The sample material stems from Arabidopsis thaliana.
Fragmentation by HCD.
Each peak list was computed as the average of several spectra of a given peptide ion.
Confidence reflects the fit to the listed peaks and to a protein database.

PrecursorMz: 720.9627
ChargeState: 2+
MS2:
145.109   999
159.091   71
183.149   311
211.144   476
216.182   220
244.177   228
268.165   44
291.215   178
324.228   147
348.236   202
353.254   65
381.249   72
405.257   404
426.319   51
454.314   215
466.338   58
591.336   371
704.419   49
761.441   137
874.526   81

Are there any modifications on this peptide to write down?
Yes. Mods: an iTRAQ 4-plex tag on the N-terminus and an iTRAQ 4-plex tag on K11.

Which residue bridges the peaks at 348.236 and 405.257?
The interval measures 57.021 and matches glycine (G), residue mass 57.021.

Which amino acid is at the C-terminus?
Lysine, symbol K.

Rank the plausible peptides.
[+144.1021]-VPLILGIWGGK[+144.1021] - 99%

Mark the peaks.
tag ion 145.109 | imm W 159.091 | int PL-CO 183.149 | int PL 211.144 | a1 216.182 | b1 244.177 | y1 291.215 | int PLI 324.228 | y2 348.236 | y3 405.257 | a3 426.319 | b3 454.314 | y4 591.336 | y5 704.419 | y6 761.441 | y7 874.526

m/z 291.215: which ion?
That peak, m/z 291.215, is y1: the last residue (K), charge 1+.

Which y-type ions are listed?
y1, y2, y3, y4, y5, y6 and y7.

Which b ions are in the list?
b1 and b3.

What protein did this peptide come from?
Ribulose bisphosphate carboxylase/oxygenase activase, chloroplastic (RCA, P10896), residues 157 to 167.